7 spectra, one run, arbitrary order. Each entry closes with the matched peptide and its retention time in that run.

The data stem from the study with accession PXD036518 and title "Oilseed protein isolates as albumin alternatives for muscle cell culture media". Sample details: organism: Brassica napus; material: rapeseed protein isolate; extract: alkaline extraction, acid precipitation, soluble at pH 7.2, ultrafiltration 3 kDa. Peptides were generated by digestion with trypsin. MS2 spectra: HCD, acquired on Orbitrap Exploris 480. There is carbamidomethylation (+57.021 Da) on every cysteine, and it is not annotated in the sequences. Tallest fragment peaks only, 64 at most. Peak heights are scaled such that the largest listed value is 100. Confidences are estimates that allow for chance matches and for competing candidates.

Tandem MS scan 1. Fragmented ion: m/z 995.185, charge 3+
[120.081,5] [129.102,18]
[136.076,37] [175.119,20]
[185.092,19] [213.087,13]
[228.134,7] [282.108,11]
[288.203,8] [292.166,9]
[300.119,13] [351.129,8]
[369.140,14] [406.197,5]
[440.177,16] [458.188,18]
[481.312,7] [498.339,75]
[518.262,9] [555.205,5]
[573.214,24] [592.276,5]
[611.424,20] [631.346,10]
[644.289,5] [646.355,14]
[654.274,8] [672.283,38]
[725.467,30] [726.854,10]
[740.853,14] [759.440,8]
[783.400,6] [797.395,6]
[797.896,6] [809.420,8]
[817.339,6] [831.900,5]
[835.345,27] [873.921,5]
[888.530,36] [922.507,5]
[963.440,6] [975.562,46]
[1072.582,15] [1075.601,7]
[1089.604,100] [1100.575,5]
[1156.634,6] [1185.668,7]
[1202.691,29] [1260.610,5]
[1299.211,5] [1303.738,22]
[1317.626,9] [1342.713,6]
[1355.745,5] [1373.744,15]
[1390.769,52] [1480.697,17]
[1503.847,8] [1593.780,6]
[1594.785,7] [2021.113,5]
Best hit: DPSSADVYKPSLGYISTLNSYNLPILR (99%)
What each peak is: y9 at 1089.604; y4 at 498.339; y12 at 1390.769; y8 at 975.562; b7 at 672.283; Imm-Y at 136.076; y7 at 888.530; y6 at 725.467; y10 at 1202.691; b8 at 835.345; b6 at 573.214; y11 at 1303.738; y1 at 175.119; y5 at 611.424; a2 at 185.092; b5 at 458.188; b14 at 1480.697; b5-H2O at 440.177; y12-NH3 at 1373.744; y9-NH3 at 1072.582; b4-H2O at 369.140; b14^2+ at 740.853; b2 at 213.087; b3 at 300.119; b3-H2O at 282.108; PSLGYI internal at 631.346; b13 at 1317.626; PSLGY internal at 518.262; YK internal at 292.166; y13 at 1503.847; y2 at 288.203; b7-H2O at 654.274; y10-NH3 at 1185.668; LN internal at 228.134; y4-NH3 at 481.312; b15 M+1 at 1594.785; b9 at 963.440; y24^2+ at 1342.713; b15^2+ M+1 at 797.896; y20^2+ at 1156.634; b15 at 1593.780; b15^2+ at 797.395; b8-H2O at 817.339; a7 at 644.289; b16-H2O^2+ at 831.900; y23^2+ at 1299.211; b6-H2O at 555.205; y18 at 2021.113; b12 at 1260.610
tR = 64.8 min

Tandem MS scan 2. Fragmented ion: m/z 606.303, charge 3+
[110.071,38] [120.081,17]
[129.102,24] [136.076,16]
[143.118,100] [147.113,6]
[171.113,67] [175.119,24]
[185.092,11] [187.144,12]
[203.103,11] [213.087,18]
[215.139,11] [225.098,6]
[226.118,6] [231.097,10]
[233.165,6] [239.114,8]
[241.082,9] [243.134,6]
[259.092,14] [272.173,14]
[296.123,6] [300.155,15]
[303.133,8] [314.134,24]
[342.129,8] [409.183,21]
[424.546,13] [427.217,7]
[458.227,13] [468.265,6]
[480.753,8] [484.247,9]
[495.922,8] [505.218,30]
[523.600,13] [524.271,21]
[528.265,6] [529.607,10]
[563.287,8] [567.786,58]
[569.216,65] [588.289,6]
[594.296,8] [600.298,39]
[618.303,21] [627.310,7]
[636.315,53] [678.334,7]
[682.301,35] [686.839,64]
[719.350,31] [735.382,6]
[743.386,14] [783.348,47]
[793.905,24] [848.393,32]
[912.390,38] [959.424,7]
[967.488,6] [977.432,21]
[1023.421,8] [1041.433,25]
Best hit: ETTLTHSSGPASYGRPR (99%)
What each peak is: y13^2+ at 686.839; y11^2+ at 567.786; y12^2+ at 636.315; precursor-H2O^3+ at 600.298; Imm-H at 110.071; y15^2+ at 793.905; b3-H2O at 314.134; y1 at 175.119; y10^2+ at 524.271; b2-H2O at 213.087; Imm-Y at 136.076; y14^2+ at 743.386; y2 at 272.173; a2 at 203.103; y15^3+ at 529.607; b2 at 231.097; y16^3+ at 563.287; y14^3+ at 495.922; y9^2+ at 480.753; b4-H2O at 427.217; y12-H2O^2+ at 627.310; y4-NH3 at 468.265; GPA internal at 226.118; b5-H2O at 528.265; y6 at 735.382
tR = 39.7 min

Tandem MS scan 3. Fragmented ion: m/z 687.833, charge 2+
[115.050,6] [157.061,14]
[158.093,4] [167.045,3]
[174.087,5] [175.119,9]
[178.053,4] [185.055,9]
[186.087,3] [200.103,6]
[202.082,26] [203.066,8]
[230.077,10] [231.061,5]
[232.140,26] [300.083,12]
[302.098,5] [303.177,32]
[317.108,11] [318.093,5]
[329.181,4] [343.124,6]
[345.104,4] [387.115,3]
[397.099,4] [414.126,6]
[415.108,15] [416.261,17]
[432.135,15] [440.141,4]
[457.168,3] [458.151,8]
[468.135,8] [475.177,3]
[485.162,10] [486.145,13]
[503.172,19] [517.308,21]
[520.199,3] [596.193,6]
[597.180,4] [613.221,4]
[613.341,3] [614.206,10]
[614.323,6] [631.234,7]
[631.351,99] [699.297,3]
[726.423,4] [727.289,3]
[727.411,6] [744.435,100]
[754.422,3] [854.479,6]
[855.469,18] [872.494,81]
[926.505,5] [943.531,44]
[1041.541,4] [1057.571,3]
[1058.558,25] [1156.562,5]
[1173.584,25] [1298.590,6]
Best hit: SNDN(deam)AQINTLAGR (90%)
What each peak is: y7 at 744.435; y6 at 631.351; y8 at 872.494; y9 at 943.531; y3 at 303.177; b2 at 202.082; y2 at 232.140; y11 at 1173.584; y10 at 1058.558; y5 at 517.308; b5 at 503.172; y8-NH3 at 855.469; y4 at 416.261; b4-NH3 at 415.108; b4 at 432.135; b5-NH3 at 486.145; b3-NH3 at 300.083; b3 at 317.108; b5-H2O at 485.162; ND internal at 230.077; b6-NH3 at 614.206; y1 at 175.119; b2-NH3 at 185.055; DN(deam)-CO internal at 203.066; b6 at 631.234; b4-H2O at 414.126; y6-NH3 at 614.323; y7-NH3 at 727.411; AQ internal at 200.103; y8-H2O at 854.479; DN(deam) internal at 231.061; DN(deam)A internal at 302.098; a2 at 174.087; y9-NH3 at 926.505; y11-NH3 at 1156.562; NDN(deam) internal at 345.104; b6-H2O at 613.221; INT internal at 329.181; y1-NH3 at 158.093; y7-H2O at 726.423; y6-H2O at 613.341; b7-NH3 at 727.289; a5 at 475.177
tR = 38.4 min

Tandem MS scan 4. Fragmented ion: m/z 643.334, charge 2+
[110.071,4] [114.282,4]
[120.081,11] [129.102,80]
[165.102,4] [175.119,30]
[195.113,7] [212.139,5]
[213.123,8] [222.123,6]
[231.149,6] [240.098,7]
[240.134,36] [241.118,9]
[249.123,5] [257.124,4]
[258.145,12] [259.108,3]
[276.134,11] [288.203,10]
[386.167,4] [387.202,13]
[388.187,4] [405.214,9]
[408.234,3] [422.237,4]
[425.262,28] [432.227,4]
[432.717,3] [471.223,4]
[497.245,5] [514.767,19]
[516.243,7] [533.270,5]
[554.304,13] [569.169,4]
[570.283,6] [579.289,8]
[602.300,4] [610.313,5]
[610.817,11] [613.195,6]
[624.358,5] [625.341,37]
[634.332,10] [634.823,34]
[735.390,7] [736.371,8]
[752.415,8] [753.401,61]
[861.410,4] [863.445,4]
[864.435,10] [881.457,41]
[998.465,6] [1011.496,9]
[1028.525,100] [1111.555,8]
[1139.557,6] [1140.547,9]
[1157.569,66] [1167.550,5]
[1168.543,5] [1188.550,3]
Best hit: KEFQQAQ(deam)HLR (99%)
What each peak is: y8 at 1028.525; y9 at 1157.569; y6 at 753.401; y7 at 881.457; y5 at 625.341; b2-H2O at 240.134; precursor-NH3^2+ at 634.823; y1 at 175.119; y3 at 425.262; y8^2+ at 514.767; y4 at 554.304; b3-H2O at 387.202; b2 at 258.145; Imm-F at 120.081; FQ internal at 276.134; precursor-H2O^2+ at 634.332; y7-NH3 at 864.435; y2 at 288.203; y8-NH3 at 1011.496; b3 at 405.214; y9-NH3 at 1140.547; b2-NH3 at 241.118; y6-NH3 at 736.371; b9 at 1111.555; y9^2+ at 579.289; b4-NH3 at 516.243; y9-H2O at 1139.557; y9-H2O^2+ at 570.283; b8 at 998.465; b4 at 533.270; QQ internal at 257.124; b3-NH3 at 388.187; Imm-H at 110.071; b7 at 861.410; y3-NH3 at 408.234; y7-NH3^2+ at 432.717
tR = 30.4 min

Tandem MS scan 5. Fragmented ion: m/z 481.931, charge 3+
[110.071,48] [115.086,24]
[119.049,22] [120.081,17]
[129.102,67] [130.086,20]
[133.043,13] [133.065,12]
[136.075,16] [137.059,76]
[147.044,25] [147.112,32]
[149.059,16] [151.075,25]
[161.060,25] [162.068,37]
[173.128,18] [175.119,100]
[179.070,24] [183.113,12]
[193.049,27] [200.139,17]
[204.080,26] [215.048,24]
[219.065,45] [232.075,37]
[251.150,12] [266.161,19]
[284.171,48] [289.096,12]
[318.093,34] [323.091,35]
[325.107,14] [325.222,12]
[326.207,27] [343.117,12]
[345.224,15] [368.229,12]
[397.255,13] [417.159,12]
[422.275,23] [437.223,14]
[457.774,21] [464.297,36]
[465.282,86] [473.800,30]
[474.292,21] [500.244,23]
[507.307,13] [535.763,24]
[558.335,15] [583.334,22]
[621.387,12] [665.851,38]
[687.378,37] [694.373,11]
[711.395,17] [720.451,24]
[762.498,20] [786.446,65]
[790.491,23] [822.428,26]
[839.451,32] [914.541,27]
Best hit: ISDDVKVENVLGR (99%)
What each peak is: y1 at 175.119; y7 at 786.446; y12^2+ at 665.851; y6 at 687.378; SDD internal at 318.093; y8 at 914.541; y8^2+ at 457.774; a2 at 173.128; y3 at 345.224; y5 at 558.335; y9^2+ at 507.307; b2-H2O at 183.113; SDDV internal at 417.159
tR = 42.2 min

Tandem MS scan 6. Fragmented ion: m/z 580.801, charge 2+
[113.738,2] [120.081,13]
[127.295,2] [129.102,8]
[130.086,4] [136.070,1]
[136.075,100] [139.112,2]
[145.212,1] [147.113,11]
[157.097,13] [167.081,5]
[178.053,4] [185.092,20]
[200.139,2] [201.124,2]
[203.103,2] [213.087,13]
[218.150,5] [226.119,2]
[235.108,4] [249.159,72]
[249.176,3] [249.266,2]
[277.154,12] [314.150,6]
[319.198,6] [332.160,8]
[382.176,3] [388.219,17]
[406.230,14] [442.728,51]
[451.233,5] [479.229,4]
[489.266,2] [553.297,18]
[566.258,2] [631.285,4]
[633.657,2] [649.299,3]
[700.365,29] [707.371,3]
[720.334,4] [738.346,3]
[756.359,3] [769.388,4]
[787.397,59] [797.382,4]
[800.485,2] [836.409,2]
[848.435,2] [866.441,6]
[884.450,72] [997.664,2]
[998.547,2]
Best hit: YLPSFFSTAK (99%)
What each peak is: Imm-Y at 136.075; y8 at 884.450; a2 at 249.159; y7 at 787.397; y8^2+ at 442.728; y6 at 700.365; PS internal at 185.092; y5 at 553.297; y4-H2O at 388.219; y4 at 406.230; Imm-F at 120.081; PS-CO internal at 157.097; b2 at 277.154; y1 at 147.113; PSF internal at 332.160; y1-H2O at 129.102; PSF-H2O internal at 314.150; y8-H2O at 866.441; y3 at 319.198; y2 at 218.150; PS-H2O internal at 167.081; SF internal at 235.108; PSFF internal at 479.229; y7-H2O at 769.388; y1-NH3 at 130.086; SFF internal at 382.176; PSFFS internal at 566.258; y2-NH3 at 201.124; y2-H2O at 200.139
tR = 60.2 min

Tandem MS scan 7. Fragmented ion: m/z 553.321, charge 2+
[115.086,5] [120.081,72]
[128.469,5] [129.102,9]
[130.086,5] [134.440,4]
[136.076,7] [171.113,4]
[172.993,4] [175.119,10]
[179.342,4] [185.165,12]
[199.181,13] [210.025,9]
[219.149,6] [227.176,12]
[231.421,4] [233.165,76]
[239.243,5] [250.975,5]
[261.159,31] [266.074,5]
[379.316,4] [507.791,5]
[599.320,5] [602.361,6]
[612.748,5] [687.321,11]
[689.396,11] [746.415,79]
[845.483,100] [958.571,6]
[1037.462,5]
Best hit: FLVGSNSLLR (99%)
What each peak is: y8 at 845.483; y7 at 746.415; a2 at 233.165; Imm-F at 120.081; b2 at 261.159; LL-CO internal at 199.181; LL internal at 227.176; y6 at 689.396; y1 at 175.119; y9 at 958.571; y5 at 602.361
tR = 49.9 min